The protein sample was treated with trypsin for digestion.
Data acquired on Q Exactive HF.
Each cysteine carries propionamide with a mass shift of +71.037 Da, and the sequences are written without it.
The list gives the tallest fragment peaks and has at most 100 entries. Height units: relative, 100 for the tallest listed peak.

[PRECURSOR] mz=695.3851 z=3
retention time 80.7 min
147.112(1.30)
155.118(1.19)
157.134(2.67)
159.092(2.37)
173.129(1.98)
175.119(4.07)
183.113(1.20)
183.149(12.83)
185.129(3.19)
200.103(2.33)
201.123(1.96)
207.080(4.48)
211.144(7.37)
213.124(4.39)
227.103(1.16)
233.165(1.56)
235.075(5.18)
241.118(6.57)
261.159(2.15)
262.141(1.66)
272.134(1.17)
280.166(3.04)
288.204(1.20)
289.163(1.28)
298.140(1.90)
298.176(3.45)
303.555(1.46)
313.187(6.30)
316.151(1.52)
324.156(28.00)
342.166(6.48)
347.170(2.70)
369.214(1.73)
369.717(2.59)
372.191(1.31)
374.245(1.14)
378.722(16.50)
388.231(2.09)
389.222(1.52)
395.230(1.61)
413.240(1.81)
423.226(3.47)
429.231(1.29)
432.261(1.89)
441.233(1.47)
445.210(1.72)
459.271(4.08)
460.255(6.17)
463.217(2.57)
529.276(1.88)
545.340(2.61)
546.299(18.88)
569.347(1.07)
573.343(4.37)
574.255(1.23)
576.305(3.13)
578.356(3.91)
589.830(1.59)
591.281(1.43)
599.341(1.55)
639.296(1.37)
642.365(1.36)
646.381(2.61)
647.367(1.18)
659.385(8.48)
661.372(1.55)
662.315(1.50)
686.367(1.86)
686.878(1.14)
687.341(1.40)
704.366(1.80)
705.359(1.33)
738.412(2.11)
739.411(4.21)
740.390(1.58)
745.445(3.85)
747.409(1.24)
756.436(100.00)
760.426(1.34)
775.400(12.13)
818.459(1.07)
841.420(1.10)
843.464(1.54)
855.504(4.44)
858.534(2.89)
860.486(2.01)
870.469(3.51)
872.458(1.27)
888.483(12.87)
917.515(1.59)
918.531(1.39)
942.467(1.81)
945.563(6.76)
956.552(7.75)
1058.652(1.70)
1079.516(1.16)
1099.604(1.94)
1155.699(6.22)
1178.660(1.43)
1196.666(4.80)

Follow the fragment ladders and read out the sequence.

The precursor m/z of 695.3851 at charge 3+ translates to a neutral mass of 2083.133 Da.

The y ions, taken from the C-terminus, build up from water plus a proton (19.018):
y1 175.119: +156.101 = R
y2 289.163: +114.044 = N
y3 388.231: +99.068 = V
y4 459.271: +71.040 = A
y5 546.299: +87.028 = S
y6 659.385: +113.086 = L/I
y7 756.436: +97.051 = P
y8 855.504: +99.068 = V
y9 956.552: +101.048 = T
y10 1099.604: +143.052 = E(+14.02)
y11 1196.666: +97.062 = P
The gap from the last y ion to the whole peptide (MH+) is 887.47, which corresponds to a stretch of undetermined residues

b series, N-terminal residue first, counted from a proton (1.007):
b2 185.129: +184.122 = a gap consistent with A + L/I
b3 313.187: +128.058 = Q
b4 460.255: +147.068 = F
b5 573.343: +113.088 = L/I
b7 775.400: +202.057 = a gap consistent with D + S
b8 888.483: +113.083 = L/I

What the steps support is (184.122 Da)QFL(202.057 Da)LPE(+14.02)TVPLSAVNR; they leave the rest open. L = Leu or Ile.

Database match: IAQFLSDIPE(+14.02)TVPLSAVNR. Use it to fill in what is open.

Gap 184.122 -> IA (184.121)
Gap 202.057 -> SD (202.059)
Peptide mass: 2083.131 Da (calculated).

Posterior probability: 90%
Annotated peaks:
157.13	a2
173.13	int. LS-CO
175.12	y1
183.11	int. LS-H2O
183.15	int. IP-CO
185.13	b2
200.10	int. AQ
201.12	int. LS
211.14	int. IP
213.12	int. PE(+14.02)-CO
233.17	int. FL-CO
241.12	int. PE(+14.02)
261.16	int. FL
272.13	y2-NH3
280.17	int. TVP-H2O
289.16	y2
298.14	int. LSD-H2O
298.18	int. TVP
313.19	b3
316.15	int. LSD
324.16	int. PE(+14.02)T-H2O
342.17	int. PE(+14.02)T
347.17	int. AQF
369.21	int. PLSA
369.72	y7-H2O^2
372.19	int. SAVN
378.72	y7^2
388.23	y3
389.22	int. QFL
432.26	a4
441.23	int. PE(+14.02)TV
459.27	y4
460.26	b4
463.22	int. FLSD
529.28	y5-NH3
546.30	y5
573.34	b5
589.83	y11-H2O^2
642.37	b6-H2O
659.39	y6
739.41	y7-NH3
747.41	y14-H2O^2
756.44	y7
775.40	b7
855.50	y8
860.49	a8
870.47	b8-H2O
888.48	b8
956.55	y9
1099.60	y10
1178.66	y11-H2O
1196.67	y11